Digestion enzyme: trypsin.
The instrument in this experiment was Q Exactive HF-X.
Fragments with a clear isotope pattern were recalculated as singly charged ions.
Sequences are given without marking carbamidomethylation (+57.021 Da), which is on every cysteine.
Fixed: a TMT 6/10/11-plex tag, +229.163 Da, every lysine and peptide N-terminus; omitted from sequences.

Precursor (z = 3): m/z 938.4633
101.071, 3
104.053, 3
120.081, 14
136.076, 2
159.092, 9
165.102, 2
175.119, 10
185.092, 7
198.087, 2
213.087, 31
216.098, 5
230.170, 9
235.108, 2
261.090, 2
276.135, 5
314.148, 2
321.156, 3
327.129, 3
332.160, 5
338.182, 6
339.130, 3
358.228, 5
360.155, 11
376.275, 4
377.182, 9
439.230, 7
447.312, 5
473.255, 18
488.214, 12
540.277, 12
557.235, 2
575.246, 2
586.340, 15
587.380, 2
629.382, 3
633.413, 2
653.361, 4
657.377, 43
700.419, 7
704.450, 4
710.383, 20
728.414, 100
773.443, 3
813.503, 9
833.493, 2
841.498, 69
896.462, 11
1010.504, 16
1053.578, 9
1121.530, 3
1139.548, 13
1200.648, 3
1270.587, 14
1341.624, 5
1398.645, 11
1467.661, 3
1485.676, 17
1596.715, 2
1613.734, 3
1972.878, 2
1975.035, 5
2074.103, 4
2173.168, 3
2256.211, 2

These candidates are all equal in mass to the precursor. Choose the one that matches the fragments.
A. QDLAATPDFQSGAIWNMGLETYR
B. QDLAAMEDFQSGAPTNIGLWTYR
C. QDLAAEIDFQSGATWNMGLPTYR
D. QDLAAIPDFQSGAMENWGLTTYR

The answer is D. b and y ions matched to peaks: 8 for A, 8 for B, 8 for C and 23 for D.

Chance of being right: 99%
Ions assigned:
immonium Q	101.071
immonium M	104.053
immonium F	120.081
immonium Y	136.076
immonium W	159.092
y(1)	175.119
int. PD-28	185.092
int. QS-18	198.087
int. PD	213.087
int. QS	216.098
tag ion	230.170
int. ME	261.090
int. FQ	276.135
y(2)-17	321.156
y(2)	338.182
b(1)	358.228
int. PDF	360.155
y(3)	439.230
b(2)	473.255
int. PDFQ	488.214
y(4)	540.277
int. PDFQS	575.246
b(3)	586.340
a(4)	629.382
y(5)	653.361
b(4)	657.377
a(5)	700.419
y(6)	710.383
b(5)	728.414
a(6)	813.503
b(6)	841.498
y(7)	896.462
y(8)	1010.504
b(8)	1053.578
y(9)-18	1121.530
y(9)	1139.548
b(9)	1200.648
y(10)	1270.587
y(11)	1341.624
y(12)	1398.645
y(13)-18	1467.661
y(13)	1485.676
y(14)-17	1596.715
y(14)	1613.734
y(17)	1972.878